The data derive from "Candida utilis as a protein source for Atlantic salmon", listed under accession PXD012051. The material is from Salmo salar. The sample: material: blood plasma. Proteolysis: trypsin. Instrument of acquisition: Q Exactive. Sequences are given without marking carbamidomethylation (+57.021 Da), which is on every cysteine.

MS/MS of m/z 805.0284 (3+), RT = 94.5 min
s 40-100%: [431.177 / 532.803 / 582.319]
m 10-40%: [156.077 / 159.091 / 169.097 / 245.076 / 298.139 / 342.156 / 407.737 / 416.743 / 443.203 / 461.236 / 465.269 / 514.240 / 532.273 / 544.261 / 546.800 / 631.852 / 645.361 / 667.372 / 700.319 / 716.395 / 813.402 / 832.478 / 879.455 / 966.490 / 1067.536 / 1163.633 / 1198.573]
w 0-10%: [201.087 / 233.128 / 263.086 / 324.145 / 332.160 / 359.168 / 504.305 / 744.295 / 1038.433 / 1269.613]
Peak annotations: 156.077 = y1 +H, 342.156 = y2 +W, 443.203 = y3 +T, 514.240 = y4 +A, 700.319 = y5 +W, 813.402 = y6 +I, 1038.433 = b10, 744.295 = b14²⁺, 324.145 = y2-H2O, 359.168 = internal WAT, 159.091 = imm(W)
Hits:
1. YTEKDAGESGYDNGIIWATWH	probable
Modifications: none
Molecular formula: C109H149N27O36
Precursor mass error: -1.0 ppm
Intensity explained: 23%
Observed mass: 2412.063 Da
Specificity: one end was not made by the enzyme
Residues the ladder does not order: Y1-G10, Y11-G14